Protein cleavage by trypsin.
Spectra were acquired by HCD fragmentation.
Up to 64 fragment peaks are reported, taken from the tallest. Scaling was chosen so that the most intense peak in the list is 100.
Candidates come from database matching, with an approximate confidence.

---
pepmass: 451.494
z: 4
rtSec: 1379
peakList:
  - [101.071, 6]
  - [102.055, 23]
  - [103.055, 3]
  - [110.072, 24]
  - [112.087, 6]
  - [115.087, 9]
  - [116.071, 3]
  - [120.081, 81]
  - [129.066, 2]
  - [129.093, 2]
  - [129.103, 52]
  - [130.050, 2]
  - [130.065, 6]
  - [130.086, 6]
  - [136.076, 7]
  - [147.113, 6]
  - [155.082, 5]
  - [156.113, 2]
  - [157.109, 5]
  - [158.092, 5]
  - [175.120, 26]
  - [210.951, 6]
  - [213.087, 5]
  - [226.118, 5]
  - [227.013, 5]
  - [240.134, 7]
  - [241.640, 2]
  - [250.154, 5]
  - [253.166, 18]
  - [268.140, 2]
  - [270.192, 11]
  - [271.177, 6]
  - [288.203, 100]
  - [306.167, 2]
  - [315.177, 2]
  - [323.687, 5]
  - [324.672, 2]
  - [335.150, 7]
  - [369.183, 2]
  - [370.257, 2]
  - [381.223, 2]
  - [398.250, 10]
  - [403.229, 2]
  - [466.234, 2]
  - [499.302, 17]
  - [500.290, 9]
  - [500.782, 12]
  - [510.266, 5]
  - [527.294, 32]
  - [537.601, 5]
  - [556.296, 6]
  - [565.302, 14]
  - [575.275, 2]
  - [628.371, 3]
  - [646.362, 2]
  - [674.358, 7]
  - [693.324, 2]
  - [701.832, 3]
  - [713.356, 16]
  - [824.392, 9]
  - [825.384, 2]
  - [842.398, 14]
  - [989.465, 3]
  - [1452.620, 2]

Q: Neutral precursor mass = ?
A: (m/z − 1.00728) × 4 = 1801.947 Da.

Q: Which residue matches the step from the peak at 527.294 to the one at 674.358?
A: Difference 147.064, in line with phenylalanine (F) (residue mass 147.068).

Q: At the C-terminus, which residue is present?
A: Arginine (R)

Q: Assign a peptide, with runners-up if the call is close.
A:
1. LRQEFESERKPDLR, probability 99%

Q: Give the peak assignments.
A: {"288.203": "y2", "120.081": "imm(F)", "527.294": "b4", "175.120": "y1", "102.055": "imm(E)", "253.166": "b2-NH3", "499.302": "a4", "565.302": "y9++", "500.782": "y8++", "270.192": "b2", "398.250": "b3", "500.290": "y4", "674.358": "b5", "112.087": "imm(R-NH3)", "271.177": "y2-NH3", "556.296": "y9-H2O++", "101.071": "imm(Q)", "158.092": "y1-NH3", "213.087": "int PD", "510.266": "b4-NH3", "157.109": "y1-H2O", "628.371": "y5", "241.640": "y4-H2O++", "403.229": "y3", "370.257": "a3", "381.223": "b3-NH3"}

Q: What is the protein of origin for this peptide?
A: Rho GTPase-activating protein 30 (ARHGAP30, Q7Z6I6), residues 66 to 79.

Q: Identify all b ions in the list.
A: b2, b3, b4 and b5.